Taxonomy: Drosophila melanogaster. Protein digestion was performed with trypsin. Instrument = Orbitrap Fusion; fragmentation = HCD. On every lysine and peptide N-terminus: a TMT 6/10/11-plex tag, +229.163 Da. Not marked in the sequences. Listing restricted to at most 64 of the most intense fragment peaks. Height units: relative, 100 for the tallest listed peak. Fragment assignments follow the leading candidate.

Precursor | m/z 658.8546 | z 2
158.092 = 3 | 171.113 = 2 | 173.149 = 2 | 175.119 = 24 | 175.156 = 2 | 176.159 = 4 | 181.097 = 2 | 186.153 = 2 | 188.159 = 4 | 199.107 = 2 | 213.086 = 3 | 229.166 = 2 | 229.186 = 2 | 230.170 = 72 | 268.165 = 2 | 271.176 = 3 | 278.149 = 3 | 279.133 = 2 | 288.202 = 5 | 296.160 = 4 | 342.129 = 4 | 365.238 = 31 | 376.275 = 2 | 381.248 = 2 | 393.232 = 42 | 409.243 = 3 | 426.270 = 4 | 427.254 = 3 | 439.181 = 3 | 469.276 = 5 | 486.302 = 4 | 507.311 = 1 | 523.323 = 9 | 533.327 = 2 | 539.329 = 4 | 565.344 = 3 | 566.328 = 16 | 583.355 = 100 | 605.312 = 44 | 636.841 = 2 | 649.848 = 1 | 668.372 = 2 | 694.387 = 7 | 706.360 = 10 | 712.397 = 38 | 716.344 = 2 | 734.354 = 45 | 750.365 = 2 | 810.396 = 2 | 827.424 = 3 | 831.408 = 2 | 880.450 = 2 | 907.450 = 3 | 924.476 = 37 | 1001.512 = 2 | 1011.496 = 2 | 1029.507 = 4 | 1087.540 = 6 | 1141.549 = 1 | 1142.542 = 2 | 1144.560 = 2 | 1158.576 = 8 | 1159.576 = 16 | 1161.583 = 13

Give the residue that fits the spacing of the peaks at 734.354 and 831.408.
Gap of 97.054 observed, consistent with residue mass 97.053 for proline (P).

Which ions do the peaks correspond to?
175.119 = y1+ +R, 288.202 = y2+ +L, 486.302 = y4+ +PT, 583.355 = y5+ +P, 712.397 = y6+ +E, 827.424 = y7+ +D, 924.476 = y8+ +P, 393.232 = b1+ +Y, 605.312 = b3+ +PD, 734.354 = b4+ +E, 831.408 = b5+ +P, 1029.507 = b7+ +PT, 158.092 = y1-NH3+, 271.176 = y2-NH3+, 469.276 = y4-NH3+, 565.344 = y5-H2O+, 566.328 = y5-NH3+, 694.387 = y6-H2O+, 810.396 = y7-NH3+, 907.450 = y8-NH3+, 716.344 = b4-H2O+, 1011.496 = b7-H2O+, 365.238 = a1+, 706.360 = a4+, 1001.512 = a7+, 649.848 = parent-H2O++, 171.113 = int PT-CO, 181.097 = int PT-H2O, 199.107 = int PT, 213.086 = int PD, 278.149 = int PPT-H2O, 296.160 = int PPT, 342.129 = int PDE, 409.243 = int PPTL, 439.181 = int PDEP, 230.170 = intact tag

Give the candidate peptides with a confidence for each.
1) YPDEPPTLR (99%)

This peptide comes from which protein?
GEO06356p1 (Uev1A, Q9VRL1), residues 75 to 83.

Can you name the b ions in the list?
b1, b3, b4, b5 and b7.